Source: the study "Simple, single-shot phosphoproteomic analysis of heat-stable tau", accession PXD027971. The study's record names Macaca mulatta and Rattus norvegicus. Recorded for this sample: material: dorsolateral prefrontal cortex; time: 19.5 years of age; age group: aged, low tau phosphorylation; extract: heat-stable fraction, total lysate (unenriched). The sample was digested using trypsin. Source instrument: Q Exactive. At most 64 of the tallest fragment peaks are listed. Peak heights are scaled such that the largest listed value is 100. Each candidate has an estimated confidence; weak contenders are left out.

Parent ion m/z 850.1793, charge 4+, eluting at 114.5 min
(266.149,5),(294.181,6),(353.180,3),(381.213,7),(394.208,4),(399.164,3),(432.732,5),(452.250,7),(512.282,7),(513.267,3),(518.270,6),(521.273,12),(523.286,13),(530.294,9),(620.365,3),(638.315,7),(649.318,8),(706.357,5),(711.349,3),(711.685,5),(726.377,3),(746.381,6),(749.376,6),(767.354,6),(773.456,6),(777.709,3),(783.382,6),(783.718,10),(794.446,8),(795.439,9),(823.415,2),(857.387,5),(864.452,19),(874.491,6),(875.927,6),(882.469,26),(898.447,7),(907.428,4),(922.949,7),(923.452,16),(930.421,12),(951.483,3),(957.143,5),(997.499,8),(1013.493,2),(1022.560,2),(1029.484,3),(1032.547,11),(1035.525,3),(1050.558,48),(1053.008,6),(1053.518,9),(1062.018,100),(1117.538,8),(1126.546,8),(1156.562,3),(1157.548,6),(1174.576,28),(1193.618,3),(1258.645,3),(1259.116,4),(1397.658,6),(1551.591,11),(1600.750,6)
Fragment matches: 266.149 -> int PPA | 294.181 -> y2 | 353.180 -> int PPAS | 381.213 -> y3 | 394.208 -> int PAPQ | 432.732 -> b9-H2O^2+ | 452.250 -> y4 | 512.282 -> b5-H2O | 513.267 -> b5-NH3 | 521.273 -> int PPASPA | 523.286 -> y5 | 530.294 -> b5 | 638.315 -> y6 | 726.377 -> int PTEERL | 767.354 -> y7 | 783.382 -> y21^3+ | 783.718 -> y21^3+ iso1 | 795.439 -> b8 | 864.452 -> b9-H2O | 882.469 -> b9 | 898.447 -> y16^2+ | 930.421 -> y8 | 1013.493 -> y18^2+ | 1022.560 -> a11 | 1029.484 -> y9 | 1032.547 -> b11-H2O | 1050.558 -> b11 | 1053.008 -> y19-H2O^2+ | 1053.518 -> y19-H2O^2+ iso1 | 1062.018 -> y19^2+ | 1117.538 -> y20-NH3^2+ | 1126.546 -> y10 | 1174.576 -> y21^2+ | 1258.645 -> b13-NH3 | 1397.658 -> y13
Likeliest peptide: AKTQTPPASPAPQPTEERLPSSPVYEDAASFK
Assignment confidence: near certain
Modified residues: none
Elemental formula: C150H233N39O51
Monoisotopic mass: 3396.6838 Da
Matched intensity: 72%
Bonds covered: 17 of 31
Organism: Macaca mulatta
Precursor neutral mass: 3396.688 Da
Stretches of unproven order: A1-T5, P6-A8, P10-A11, P12-Q13, T15-E16, E17-L19, P20-S22, F31-K32